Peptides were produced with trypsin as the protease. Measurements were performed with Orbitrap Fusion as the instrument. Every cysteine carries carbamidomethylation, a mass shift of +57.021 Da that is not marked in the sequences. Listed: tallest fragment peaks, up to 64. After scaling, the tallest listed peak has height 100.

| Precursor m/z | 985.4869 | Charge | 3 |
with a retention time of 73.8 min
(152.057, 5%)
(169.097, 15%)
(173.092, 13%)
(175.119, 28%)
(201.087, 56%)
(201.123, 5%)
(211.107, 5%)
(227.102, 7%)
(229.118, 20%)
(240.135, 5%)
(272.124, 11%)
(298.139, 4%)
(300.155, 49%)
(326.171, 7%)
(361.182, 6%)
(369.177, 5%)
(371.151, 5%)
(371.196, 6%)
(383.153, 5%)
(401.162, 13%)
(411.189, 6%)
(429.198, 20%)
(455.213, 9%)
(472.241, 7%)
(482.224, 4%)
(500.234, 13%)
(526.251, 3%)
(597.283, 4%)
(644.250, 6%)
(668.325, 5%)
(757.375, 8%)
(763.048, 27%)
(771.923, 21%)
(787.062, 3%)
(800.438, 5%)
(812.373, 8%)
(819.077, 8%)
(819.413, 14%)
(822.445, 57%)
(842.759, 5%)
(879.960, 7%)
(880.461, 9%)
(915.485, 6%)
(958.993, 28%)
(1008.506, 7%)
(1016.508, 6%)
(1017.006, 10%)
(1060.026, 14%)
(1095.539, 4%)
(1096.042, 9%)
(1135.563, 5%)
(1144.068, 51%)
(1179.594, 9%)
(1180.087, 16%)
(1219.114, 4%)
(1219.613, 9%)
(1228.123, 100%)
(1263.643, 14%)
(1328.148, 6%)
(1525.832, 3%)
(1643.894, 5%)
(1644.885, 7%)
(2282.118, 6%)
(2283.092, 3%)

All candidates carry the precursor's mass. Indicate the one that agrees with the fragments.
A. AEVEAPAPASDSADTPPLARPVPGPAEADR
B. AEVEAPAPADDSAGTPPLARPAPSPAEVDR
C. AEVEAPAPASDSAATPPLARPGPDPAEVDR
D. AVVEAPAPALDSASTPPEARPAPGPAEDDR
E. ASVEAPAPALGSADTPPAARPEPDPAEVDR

The answer is A.

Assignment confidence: near certain
Peaks accounted for:
y(1)+	175.119
y(3)+	361.182
y(10)+	1008.506
y(15)++	771.923
y(16)+	1643.894
y(16)++	822.445
y(17)++	879.960
y(18)++	915.485
y(19)++	958.993
y(20)++	1016.508
y(21)++	1060.026
y(22)++	1095.539
y(23)++	1144.068
y(24)++	1179.594
y(25)++	1228.123
y(26)++	1263.643
y(27)++	1328.148
b(2)+	201.087
b(3)+	300.155
b(4)+	429.198
b(5)+	500.234
b(6)+	597.283
b(7)+	668.325
y(23)-NH3++	1135.563
y(25)-H2O++	1219.114
b(4)-H2O+	411.189
b(5)-H2O+	482.224
a(2)+	173.092
a(5)+	472.241
internal-AP	169.097
internal-EV-CO	201.123
internal-EV-H2O	211.107
internal-EV	229.118
internal-APA	240.135
internal-AEA	272.124
internal-EAP	298.139
internal-EAPA	369.177
y(17)++ isotope	880.461
y(20)++ isotope	1017.006
y(22)++ isotope	1096.042
y(24)++ isotope	1180.087
y(25)-H2O++ isotope	1219.613
y(16)+ isotope	1644.885